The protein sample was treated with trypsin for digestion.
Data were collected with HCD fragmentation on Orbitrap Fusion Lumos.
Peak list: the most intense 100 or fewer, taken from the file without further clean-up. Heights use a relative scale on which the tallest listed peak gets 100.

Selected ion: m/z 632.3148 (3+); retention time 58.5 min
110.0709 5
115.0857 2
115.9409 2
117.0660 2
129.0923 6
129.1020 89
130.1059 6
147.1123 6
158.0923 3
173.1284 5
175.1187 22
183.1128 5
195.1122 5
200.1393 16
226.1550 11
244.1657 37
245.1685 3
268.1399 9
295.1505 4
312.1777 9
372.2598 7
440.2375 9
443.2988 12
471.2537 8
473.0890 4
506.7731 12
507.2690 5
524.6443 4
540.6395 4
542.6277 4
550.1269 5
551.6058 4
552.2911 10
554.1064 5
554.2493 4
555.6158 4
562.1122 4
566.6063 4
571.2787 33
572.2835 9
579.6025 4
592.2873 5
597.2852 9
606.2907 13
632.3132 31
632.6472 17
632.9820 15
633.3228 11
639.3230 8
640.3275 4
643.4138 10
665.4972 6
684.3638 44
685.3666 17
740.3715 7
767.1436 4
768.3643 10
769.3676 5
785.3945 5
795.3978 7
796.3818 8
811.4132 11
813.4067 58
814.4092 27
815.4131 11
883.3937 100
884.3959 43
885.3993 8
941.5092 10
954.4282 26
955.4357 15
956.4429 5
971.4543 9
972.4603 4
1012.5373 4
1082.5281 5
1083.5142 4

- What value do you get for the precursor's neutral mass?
  The calculation (m/z − 1.00728) × 3 returns 1893.923 Da.

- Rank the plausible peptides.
  1. (pyro)-QRLGGGSEDAKEIMQHR - firm

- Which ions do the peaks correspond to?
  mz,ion
110.0709,imm H
158.0923,y1-NH3
175.1187,y1
200.1393,internal AK
268.1399,b2
295.1505,y2-NH3
312.1777,y2
440.2375,y3
471.2537,y7++
506.7731,y8++
552.2911,b6
554.2493,y4-NH3
571.2787,y4
572.2835,y4 iso1
597.2852,b12-H2O++
606.2907,b12++
632.3132,precursor+++
632.6472,precursor+++ iso1
632.9820,precursor+++ iso2
639.3230,b7
640.3275,b7 iso1
684.3638,y5
685.3666,y5 iso1
740.3715,a8
768.3643,b8
769.3676,b8 iso1
795.3978,y6-H2O
796.3818,y6-NH3
813.4067,y6
814.4092,y6 iso1
815.4131,y6 iso2
883.3937,b9
884.3959,b9 iso1
885.3993,b9 iso2
941.5092,y7
954.4282,b10
955.4357,b10 iso1
956.4429,b10 iso2
1012.5373,y8
1082.5281,b11

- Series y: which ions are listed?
  y1, y2, y3, y4, y5, y6, y7 and y8.

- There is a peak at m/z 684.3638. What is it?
  You are looking at y5 at m/z 684.3638, which corresponds to the last 5 residues (IMQHR), charge 1+.